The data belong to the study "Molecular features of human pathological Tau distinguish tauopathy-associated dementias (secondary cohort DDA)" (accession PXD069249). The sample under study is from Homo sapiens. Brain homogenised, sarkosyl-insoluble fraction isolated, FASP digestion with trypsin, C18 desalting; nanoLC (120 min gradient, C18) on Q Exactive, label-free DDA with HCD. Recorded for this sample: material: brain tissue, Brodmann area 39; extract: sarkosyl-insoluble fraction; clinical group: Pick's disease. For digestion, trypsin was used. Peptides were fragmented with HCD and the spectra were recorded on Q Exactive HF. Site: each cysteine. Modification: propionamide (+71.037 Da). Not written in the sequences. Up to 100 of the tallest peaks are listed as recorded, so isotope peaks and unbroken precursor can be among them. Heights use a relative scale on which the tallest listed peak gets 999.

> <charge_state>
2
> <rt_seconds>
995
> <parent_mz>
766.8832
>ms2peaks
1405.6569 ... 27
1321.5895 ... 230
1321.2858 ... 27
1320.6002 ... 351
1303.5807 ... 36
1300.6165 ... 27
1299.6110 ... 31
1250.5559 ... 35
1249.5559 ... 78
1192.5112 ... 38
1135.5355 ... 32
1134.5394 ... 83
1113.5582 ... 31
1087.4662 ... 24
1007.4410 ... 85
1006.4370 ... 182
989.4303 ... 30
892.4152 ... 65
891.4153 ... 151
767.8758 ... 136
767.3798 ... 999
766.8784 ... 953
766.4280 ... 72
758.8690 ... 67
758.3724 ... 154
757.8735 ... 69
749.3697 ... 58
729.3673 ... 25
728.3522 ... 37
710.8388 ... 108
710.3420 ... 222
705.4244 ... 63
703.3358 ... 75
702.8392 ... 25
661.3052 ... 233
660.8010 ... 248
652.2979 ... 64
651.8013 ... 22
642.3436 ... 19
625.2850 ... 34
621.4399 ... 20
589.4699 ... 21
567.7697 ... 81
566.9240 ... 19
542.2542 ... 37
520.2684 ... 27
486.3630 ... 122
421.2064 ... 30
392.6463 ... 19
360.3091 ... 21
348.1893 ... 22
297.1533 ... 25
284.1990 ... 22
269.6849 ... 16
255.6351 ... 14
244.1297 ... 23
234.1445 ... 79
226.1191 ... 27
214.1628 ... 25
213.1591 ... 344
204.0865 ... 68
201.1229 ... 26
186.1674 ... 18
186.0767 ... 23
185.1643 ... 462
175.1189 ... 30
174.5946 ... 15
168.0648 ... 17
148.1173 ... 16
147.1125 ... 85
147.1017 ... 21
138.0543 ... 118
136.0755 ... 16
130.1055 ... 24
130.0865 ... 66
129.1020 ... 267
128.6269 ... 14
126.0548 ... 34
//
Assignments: no assignments
Peptide: no peptide assigned